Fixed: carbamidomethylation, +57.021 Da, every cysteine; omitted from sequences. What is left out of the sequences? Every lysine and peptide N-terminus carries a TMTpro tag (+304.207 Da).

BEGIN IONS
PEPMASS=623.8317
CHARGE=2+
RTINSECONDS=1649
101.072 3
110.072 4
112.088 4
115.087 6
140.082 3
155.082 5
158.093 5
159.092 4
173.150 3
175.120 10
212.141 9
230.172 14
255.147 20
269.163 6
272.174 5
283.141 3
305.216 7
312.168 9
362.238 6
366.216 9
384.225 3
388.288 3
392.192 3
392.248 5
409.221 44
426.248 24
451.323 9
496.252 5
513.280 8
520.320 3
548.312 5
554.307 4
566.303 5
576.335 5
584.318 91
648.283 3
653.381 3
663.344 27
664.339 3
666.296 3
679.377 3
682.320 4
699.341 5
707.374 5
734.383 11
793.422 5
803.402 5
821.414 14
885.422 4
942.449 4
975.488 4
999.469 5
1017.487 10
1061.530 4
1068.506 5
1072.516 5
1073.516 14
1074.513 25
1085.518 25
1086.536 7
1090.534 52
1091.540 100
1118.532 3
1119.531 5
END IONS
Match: GWDASPGPR
Confidence: near certain
Molecular formula: C49[13C]7H84N14[15N]2O16 | Monoisotopic mass: 1245.6427 Da | Error: +4.9 ppm | Bonds covered: 7 of 8 | Protein: Proline-rich transmembrane protein 3 (Prrt3, Q6PE13) | Organism: Mus musculus | Precursor neutral mass: 1245.649 Da
Annotated peaks:
112.088	imm. R-NH3
155.082	int(PG)
158.093	y1-NH3
159.092	imm. W
175.120	y1
255.147	y2-NH3
272.174	y2
305.216	whole tag
312.168	y3-NH3
362.238	b1
409.221	y4-NH3
426.248	y4
496.252	y5-NH3
513.280	y5
520.320	a2
548.312	b2
566.303	y6-H2O
584.318	y6
663.344	b3
682.320	y7-NH3
699.341	y7
734.383	b4
793.422	a5
803.402	b5-H2O
821.414	b5
885.422	y8
975.488	b7

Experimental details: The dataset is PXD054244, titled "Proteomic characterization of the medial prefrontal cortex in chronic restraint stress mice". This sample is of Mus musculus origin. The sample: material: medial prefrontal cortex. Protease used: trypsin. MS/MS acquired on Orbitrap Fusion Lumos.